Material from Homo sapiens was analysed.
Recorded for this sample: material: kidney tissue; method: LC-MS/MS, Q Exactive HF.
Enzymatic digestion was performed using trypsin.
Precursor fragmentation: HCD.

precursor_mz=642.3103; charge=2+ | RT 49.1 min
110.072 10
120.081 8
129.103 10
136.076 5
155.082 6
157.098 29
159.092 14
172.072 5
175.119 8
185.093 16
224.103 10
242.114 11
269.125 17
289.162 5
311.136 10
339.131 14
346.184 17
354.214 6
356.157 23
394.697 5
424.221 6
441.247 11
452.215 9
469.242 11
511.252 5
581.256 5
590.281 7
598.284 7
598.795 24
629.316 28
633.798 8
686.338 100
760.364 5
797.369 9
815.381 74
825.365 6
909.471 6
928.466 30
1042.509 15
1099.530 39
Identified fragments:
- y1, 175.119
- y3, 289.162
- y4, 346.184
- y6, 629.316
- y7, 686.338
- y8, 815.381
- y9, 928.466
- y10, 1042.509
- y11, 1099.530
- y12++, 598.795
- b2, 185.093
- b3, 242.114
- b4, 356.157
- b5, 469.242
- b6, 598.284
- y8-H2O, 797.369
- y12-NH3++, 590.281
- b3-H2O, 224.103
- b4-NH3, 339.131
- b5-NH3, 452.215
- b6-NH3, 581.256
- a2, 157.098
- a5, 441.247
- p-NH3++, 633.798
- internal PG, 155.082
- internal GN, 172.072
- internal PGN, 269.125
- internal PGNLE, 511.252
- W immonium, 159.092
Peptide candidates:
1. SPGNLEGPWGGGR (confidence 99%)
PTMs: none
Error: +0.5 ppm
Intensity explained: 88%
Bond coverage: 10 of 12
Protein: Putative GTP-binding protein 6 (GTPBP6, O43824)
Position in protein: 43-55
Observed mass: 1282.606 Da
Residues the ladder does not order: P8-W9